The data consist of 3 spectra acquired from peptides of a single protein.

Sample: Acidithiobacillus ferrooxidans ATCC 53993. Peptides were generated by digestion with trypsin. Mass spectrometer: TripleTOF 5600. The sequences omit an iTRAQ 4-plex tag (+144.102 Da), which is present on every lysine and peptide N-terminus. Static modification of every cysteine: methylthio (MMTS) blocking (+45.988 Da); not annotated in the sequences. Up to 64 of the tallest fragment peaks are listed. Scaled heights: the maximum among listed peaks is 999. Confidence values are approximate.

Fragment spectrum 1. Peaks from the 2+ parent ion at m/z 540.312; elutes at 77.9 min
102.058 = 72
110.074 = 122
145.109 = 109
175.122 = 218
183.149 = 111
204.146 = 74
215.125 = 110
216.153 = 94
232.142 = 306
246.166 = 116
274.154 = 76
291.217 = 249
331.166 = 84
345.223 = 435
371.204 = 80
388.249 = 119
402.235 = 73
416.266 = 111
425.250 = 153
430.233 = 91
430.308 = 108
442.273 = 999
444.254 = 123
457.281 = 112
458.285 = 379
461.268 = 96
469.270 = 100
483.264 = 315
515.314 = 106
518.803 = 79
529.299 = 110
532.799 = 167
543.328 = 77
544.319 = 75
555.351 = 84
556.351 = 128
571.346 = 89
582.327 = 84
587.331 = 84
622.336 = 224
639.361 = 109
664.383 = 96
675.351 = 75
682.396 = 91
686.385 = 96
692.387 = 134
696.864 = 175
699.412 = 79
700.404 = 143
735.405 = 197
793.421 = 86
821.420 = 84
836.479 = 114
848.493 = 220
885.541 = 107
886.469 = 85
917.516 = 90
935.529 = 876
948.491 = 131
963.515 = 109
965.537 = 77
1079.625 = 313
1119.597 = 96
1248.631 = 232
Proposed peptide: SLLFSNVR 99%
Annotated peaks: 175.122 y1, 622.336 y5, 735.405 y6, 848.493 y7, 232.142 b1, 345.223 b2, 371.204 y3-NH3, 204.146 a1, 430.308 a3, 1079.625 prec, 145.109 tag ion

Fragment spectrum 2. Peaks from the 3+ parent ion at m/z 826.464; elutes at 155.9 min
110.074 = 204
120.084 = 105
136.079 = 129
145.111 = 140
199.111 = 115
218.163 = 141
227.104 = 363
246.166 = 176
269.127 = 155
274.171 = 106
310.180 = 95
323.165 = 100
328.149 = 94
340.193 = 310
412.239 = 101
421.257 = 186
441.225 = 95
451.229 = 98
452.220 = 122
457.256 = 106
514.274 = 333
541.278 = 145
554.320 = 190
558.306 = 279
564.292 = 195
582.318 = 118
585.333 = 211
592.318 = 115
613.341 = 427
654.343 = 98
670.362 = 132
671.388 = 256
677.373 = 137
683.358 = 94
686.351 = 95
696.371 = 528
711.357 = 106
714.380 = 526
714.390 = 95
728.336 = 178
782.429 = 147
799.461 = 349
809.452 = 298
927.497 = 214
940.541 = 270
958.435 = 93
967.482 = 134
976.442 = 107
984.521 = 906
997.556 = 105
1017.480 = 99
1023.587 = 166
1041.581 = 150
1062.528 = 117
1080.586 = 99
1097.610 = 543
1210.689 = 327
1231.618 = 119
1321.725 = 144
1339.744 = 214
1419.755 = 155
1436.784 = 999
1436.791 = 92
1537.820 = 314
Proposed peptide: TPNGVTLITPELLGQQLHFVR 99%
Annotated peaks: 421.257 y3, 558.306 y4, 671.388 y5, 799.461 y6, 927.497 y7, 984.521 y8, 1097.610 y9, 1210.689 y10, 1339.744 y11, 670.362 y11^2, 1436.791 y12, 1537.820 y13, 457.256 b3, 514.274 b4, 613.341 b5, 714.390 b6, 940.541 b8, 1041.581 b9, 541.278 y4-NH3, 782.429 y6-NH3, 1080.586 y9-NH3, 1321.725 y11-H2O, 1419.755 y12-NH3, 696.371 b6-H2O, 809.452 b7-H2O, 1023.587 b9-H2O, 218.163 a1, 328.149 int(TPE), 582.318 int(PNGVTL), 110.074 immonium H

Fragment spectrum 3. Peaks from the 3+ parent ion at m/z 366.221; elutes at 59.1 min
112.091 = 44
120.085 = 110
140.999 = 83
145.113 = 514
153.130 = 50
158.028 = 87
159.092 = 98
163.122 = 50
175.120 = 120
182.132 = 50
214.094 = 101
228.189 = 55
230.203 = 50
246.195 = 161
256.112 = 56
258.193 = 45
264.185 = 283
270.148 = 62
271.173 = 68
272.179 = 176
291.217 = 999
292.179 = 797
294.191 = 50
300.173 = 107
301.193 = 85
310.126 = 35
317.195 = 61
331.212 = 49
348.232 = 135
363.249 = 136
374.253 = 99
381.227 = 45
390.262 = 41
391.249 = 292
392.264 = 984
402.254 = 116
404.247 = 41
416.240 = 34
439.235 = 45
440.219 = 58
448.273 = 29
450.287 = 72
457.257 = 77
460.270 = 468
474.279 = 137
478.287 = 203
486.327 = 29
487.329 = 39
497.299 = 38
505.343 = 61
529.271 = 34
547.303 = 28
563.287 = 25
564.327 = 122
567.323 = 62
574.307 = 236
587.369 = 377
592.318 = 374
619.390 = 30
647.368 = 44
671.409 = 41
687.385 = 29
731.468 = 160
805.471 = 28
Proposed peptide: FVSNLTK 99%
Annotated peaks: 291.217 y1, 392.264 y2, 505.343 y3, 619.390 y4, 292.179 b1, 391.249 b2, 478.287 b3, 592.318 b4, 374.253 y2-H2O, 487.329 y3-H2O, 301.193 y4-H2O^2, 460.270 b3-H2O, 574.307 b4-H2O, 687.385 b5-H2O, 264.185 a1, 363.249 a2, 450.287 a3, 564.327 a4

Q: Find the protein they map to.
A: Glucose-1-phosphate adenylyltransferase (glgC, A0A179BBB7).

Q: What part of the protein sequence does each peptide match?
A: FVSNLTK (15-21), SLLFSNVR (352-359), TPNGVTLITPELLGQQLHFVR (415-435).

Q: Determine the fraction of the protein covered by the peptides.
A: 36 of 435 residues covered (8%).